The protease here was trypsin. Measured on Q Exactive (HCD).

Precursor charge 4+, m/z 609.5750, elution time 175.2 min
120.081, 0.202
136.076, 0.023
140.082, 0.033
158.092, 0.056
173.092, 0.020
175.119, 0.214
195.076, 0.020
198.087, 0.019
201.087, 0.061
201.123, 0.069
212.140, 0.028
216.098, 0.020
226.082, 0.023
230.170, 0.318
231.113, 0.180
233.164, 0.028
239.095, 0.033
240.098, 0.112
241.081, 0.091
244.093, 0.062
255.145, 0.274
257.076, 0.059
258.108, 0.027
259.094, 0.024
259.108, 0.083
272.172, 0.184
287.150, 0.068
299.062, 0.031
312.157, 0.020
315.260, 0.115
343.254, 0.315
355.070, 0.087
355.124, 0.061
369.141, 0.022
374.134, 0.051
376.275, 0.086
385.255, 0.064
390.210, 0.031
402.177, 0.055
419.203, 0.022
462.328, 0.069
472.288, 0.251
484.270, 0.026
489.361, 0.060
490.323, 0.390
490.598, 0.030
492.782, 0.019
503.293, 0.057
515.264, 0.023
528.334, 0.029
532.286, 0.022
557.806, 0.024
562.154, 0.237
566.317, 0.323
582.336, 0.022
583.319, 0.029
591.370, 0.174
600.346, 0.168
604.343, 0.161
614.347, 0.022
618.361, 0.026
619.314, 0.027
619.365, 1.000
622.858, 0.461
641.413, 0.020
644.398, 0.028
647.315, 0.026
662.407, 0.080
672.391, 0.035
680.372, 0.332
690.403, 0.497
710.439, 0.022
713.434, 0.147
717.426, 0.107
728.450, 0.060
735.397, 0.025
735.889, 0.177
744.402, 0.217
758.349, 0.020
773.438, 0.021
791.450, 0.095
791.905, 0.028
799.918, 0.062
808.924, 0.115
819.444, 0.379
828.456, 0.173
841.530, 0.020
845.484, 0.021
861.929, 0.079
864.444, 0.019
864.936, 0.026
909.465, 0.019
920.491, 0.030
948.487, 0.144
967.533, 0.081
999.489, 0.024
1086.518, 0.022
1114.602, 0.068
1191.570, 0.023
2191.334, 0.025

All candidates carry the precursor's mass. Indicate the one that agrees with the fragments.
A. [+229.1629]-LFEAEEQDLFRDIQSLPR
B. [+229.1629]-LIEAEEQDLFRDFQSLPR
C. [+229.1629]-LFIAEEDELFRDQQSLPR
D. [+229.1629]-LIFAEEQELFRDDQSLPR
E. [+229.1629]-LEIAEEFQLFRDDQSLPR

A, that is, [+229.1629]-LFEAEEQDLFRDIQSLPR.

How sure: 99%
Explained peaks: 619.365 [b3] | 690.403 [b4] | 622.858 [y10^2] | 490.323 [b2] | 819.444 [b5] | 680.372 [y11^2] | 566.317 [y9^2] | 230.170 [whole tag] | 343.254 [b1] | 255.145 [y2-NH3] | 472.288 [y4] | 744.402 [y12^2] | 175.119 [y1] | 120.081 [Imm-F] | 272.172 [y2] | 735.889 [y12-NH3^2] | 591.370 [a3] | 828.456 [y7] | 600.346 [y5] | 713.434 [y6] | 948.487 [b6] | 808.924 [y13^2] | 315.260 [a1] | 240.098 [int EQ-H2O] | 791.450 [a5] | 241.081 [int EE-H2O] | 967.533 [y8-NH3] | 662.407 [a4] | 861.929 [b12^2] | 201.123 [int SL] | 462.328 [a2] | 1114.602 [y9-NH3] | 385.255 [y3] | 244.093 [int QD] | 799.918 [y13-H2O^2] | 201.087 [int EA] | 158.092 [y1-NH3] | 672.391 [b4-H2O] | 920.491 [a6] | 583.319 [y5-NH3] | 258.108 [int EQ] | 864.936 [y14-NH3^2] | 484.270 [y8-NH3^2] | 735.397 [y12-H2O^2] | 259.094 [int EE] | 557.806 [y9-NH3^2] | 1191.570 [b8] | 419.203 [int FRD] | 532.286 [int DLFR] | 614.347 [y10-NH3^2] | 582.336 [y5-H2O] | 173.092 [int EA-CO] | 216.098 [int QS] | 492.782 [y8^2] | 864.444 [y14-H2O^2] | 909.465 [b13-H2O^2] | 198.087 [int QS-H2O]